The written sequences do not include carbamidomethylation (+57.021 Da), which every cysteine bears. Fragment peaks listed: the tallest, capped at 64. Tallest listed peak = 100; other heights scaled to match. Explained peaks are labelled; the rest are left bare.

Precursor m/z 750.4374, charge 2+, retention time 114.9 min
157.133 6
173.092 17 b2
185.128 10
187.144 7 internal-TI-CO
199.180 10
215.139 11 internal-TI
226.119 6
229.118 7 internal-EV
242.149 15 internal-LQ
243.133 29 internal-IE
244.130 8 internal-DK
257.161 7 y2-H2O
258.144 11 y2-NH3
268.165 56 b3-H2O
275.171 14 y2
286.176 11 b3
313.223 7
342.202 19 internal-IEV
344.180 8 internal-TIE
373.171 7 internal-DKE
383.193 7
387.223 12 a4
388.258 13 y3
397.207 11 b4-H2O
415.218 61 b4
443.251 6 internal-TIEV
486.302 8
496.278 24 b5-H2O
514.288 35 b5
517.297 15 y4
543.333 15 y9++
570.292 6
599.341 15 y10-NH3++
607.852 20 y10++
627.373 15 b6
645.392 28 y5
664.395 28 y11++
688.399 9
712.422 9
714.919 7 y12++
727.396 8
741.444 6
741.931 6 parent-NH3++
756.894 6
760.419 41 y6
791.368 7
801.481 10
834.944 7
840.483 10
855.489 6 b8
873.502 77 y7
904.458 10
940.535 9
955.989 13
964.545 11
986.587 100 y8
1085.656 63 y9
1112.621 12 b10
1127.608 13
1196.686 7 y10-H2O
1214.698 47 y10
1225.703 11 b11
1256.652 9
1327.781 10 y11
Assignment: ATIEVIIDKELQK
Conf.: near certain, 99%
Theoretical neutral mass: 1498.8607 Da
Error: -0.3 ppm
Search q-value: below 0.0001
Species: Aquifex aeolicus
Order taken from the database: Q12-K13

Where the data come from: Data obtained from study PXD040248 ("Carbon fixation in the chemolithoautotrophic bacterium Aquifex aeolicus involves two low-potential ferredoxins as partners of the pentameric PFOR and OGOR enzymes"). The biological source of the sample is Aquifex aeolicus. Conditions of this sample: strain: VF5; material: cells; medium: SME mineral medium with thiosulfate under H2/CO2; time: late exponential phase; extract: total protein extract (5% SDS), S-Trap digestion. The proteins had been digested by trypsin. The peptide ions were fragmented by HCD; the mass spectrometer was Q Exactive.